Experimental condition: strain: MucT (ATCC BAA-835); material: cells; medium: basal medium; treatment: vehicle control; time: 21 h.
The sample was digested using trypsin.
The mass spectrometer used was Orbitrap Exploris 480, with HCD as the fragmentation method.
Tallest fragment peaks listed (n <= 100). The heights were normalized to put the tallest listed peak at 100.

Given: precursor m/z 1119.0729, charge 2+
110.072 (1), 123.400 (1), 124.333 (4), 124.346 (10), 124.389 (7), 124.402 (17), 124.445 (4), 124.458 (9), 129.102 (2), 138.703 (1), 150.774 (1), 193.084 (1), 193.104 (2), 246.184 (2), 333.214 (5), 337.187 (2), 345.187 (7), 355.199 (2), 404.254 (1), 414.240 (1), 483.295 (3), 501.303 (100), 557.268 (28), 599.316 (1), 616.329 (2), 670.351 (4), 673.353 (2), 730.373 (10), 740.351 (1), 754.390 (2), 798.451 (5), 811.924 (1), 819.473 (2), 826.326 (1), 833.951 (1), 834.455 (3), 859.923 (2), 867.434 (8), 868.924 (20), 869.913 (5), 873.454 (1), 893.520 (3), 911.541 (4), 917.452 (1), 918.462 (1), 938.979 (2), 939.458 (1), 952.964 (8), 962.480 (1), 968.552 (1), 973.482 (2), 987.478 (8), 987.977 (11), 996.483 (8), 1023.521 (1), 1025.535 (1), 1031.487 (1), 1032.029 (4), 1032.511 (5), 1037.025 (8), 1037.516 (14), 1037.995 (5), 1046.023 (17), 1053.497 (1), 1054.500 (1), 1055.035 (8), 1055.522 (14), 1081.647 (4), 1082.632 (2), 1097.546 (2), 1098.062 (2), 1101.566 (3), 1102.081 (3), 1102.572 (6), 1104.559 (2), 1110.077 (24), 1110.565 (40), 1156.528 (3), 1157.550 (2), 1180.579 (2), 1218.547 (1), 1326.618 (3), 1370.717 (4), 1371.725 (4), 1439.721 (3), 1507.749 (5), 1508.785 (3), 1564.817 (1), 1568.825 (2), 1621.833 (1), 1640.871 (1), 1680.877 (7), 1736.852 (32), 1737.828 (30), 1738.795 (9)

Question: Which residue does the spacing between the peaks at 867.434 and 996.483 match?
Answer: Gap: 129.049 | Match: glutamate (E) | Residue mass: 129.043

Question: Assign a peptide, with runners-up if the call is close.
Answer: STRPDIKLGICGEHGGDPASVK
Certainty: 99%
Not ruled out: nothing close

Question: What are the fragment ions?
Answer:
246.184 → y2
333.214 → y3
404.254 → y4
501.303 → y5
616.329 → y6
673.353 → y7
730.373 → y8
867.434 → y9
996.483 → y10
1053.497 → y11
1156.528 → y12
1326.618 → y14
1439.721 → y15
1680.877 → y17
345.187 → b3
557.268 → b5
670.351 → b6
798.451 → b7
911.541 → b8
968.552 → b9
1081.647 → b10
1370.717 → b13
1507.749 → b14
754.390 → b14^2
1564.817 → b15
1621.833 → b16
1736.852 → b17
868.924 → b17^2
917.452 → b18^2
952.964 → b19^2
1046.023 → b21^2
129.102 → y1-H2O
483.295 → y5-H2O
893.520 → b8-H2O
859.923 → b17-H2O^2
987.478 → b20-H2O^2
987.977 → b20-NH3^2
1037.025 → b21-H2O^2
1037.516 → b21-NH3^2
1110.077 → p-H2O^2
1110.565 → p-NH3^2
355.199 → int. PASV
110.072 → immonium H
1054.500 → y11 iso1
1371.725 → b13 iso1

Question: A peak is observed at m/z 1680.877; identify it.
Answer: The peak at m/z 1680.877 belongs to y17, i.e. the last 17 residues (IKLGICGEHGGDPASVK), charge 1+.

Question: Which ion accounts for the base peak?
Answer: At m/z 501.303 the ion is y5, which denotes the last 5 residues (PASVK), charge 1+.

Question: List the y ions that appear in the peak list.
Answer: y2, y3, y4, y5, y6, y7, y8, y9, y10, y11, y12, y14, y15 and y17.